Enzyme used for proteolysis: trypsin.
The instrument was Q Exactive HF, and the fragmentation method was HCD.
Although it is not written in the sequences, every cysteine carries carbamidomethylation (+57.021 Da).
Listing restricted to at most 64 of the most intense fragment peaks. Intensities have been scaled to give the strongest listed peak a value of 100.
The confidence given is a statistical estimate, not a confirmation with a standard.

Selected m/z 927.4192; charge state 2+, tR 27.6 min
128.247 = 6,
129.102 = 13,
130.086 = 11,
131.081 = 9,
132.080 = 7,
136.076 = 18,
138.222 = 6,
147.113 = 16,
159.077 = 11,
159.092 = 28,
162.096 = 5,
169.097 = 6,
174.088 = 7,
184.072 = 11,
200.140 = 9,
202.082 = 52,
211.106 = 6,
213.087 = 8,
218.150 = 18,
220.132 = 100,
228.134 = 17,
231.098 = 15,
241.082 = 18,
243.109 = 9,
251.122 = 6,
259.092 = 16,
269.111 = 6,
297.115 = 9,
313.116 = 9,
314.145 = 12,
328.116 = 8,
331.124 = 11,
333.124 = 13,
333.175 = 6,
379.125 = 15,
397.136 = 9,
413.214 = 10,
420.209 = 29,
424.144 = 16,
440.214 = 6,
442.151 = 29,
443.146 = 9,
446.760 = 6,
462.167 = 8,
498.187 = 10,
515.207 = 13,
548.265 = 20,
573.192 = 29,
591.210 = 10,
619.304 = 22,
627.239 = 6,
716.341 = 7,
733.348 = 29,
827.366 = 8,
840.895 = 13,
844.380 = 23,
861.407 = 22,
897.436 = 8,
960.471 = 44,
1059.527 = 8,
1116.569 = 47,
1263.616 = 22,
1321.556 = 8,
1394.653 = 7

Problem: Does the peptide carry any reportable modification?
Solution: No, there is none to report.

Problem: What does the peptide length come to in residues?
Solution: The peptide has 17 residues.

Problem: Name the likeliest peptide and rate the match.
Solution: EESNMFGVVQNAQSDAK, 0.99

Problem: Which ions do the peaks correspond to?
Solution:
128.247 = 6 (?),
129.102 = 13 (y1-H2O),
130.086 = 11 (y1-NH3),
131.081 = 9 (?),
132.080 = 7 (?),
136.076 = 18 (?),
138.222 = 6 (?),
147.113 = 16 (y1),
159.077 = 11 (?),
159.092 = 28 (?),
162.096 = 5 (?),
169.097 = 6 (?),
174.088 = 7 (SN-CO internal),
184.072 = 11 (SN-H2O internal),
200.140 = 9 (y2-H2O),
202.082 = 52 (SN internal),
211.106 = 6 (?),
213.087 = 8 (?),
218.150 = 18 (y2),
220.132 = 100 (?),
228.134 = 17 (VQ internal),
231.098 = 15 (a2),
241.082 = 18 (b2-H2O),
243.109 = 9 (QN internal),
251.122 = 6 (?),
259.092 = 16 (b2),
269.111 = 6 (?),
297.115 = 9 (?),
313.116 = 9 (ESN-H2O internal),
314.145 = 12 (QNA internal),
328.116 = 8 (b3-H2O),
331.124 = 11 (ESN internal),
333.124 = 13 (SNM internal),
333.175 = 6 (y3),
379.125 = 15 (?),
397.136 = 9 (?),
413.214 = 10 (VQNA internal),
420.209 = 29 (y4),
424.144 = 16 (?),
440.214 = 6 (?),
442.151 = 29 (b4-H2O),
443.146 = 9 (b4-NH3),
446.760 = 6 (?),
462.167 = 8 (ESNM internal),
498.187 = 10 (?),
515.207 = 13 (?),
548.265 = 20 (y5),
573.192 = 29 (b5-H2O),
591.210 = 10 (b5),
619.304 = 22 (y6),
627.239 = 6 (?),
716.341 = 7 (?),
733.348 = 29 (y7),
827.366 = 8 (?),
840.895 = 13 (?),
844.380 = 23 (y8-NH3),
861.407 = 22 (y8),
897.436 = 8 (?),
960.471 = 44 (y9),
1059.527 = 8 (y10),
1116.569 = 47 (y11),
1263.616 = 22 (y12),
1321.556 = 8 (?),
1394.653 = 7 (y13)